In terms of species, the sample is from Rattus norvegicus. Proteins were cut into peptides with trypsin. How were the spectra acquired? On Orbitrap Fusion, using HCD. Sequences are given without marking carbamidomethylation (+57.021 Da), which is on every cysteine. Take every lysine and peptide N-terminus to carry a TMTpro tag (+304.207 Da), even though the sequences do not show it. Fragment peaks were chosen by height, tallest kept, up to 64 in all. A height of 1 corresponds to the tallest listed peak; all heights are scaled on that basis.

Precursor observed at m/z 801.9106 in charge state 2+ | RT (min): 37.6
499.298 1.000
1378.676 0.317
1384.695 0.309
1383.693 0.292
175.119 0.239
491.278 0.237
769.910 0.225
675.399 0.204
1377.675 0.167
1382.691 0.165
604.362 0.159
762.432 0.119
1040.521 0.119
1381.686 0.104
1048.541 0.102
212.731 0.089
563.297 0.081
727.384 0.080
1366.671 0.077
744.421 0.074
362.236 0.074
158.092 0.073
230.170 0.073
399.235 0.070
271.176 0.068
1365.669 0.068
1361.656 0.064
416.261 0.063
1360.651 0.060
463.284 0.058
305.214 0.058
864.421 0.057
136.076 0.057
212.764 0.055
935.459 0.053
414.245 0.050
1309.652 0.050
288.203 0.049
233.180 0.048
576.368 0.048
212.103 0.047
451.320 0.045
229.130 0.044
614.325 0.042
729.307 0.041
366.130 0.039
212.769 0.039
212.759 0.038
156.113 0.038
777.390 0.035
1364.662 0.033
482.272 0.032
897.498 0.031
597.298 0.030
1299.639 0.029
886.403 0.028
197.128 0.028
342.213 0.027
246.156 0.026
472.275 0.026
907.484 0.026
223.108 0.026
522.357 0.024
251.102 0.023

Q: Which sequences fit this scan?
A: GELASYDM[+15.9949]QLR
Posterior probability: 99%
Close rivals: n/a

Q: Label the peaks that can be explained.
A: {"Y immonium": 136.076, "y1-17": 158.092, "y1": 175.119, "y2-17": 271.176, "y2": 288.203, "cleaved tag": 305.214, "b1": 362.236, "int SYD": 366.130, "y3-17": 399.235, "y3": 416.261, "a2": 463.284, "b2": 491.278, "y4-64": 499.298, "y4": 563.297, "a3": 576.368, "b3": 604.362, "y5-64": 614.325, "b4": 675.399, "b5-18": 744.421, "b5": 762.432, "parent-64^2+": 769.910, "y6-64": 777.390, "y7-64": 864.421, "b6-18": 907.484, "y8-64": 935.459, "b7": 1040.521, "y9-64": 1048.541}

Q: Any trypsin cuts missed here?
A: Zero missed sites.

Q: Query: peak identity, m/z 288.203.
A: At m/z 288.203 the ion is y2, which denotes the last 2 residues (LR), charge 1+.

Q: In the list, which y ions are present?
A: y1, y2, y3 and y4.

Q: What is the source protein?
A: Isocitrate dehydrogenase [NAD] subunit beta, mitochondrial (Idh3B, Q68FX0), residues 123 to 133.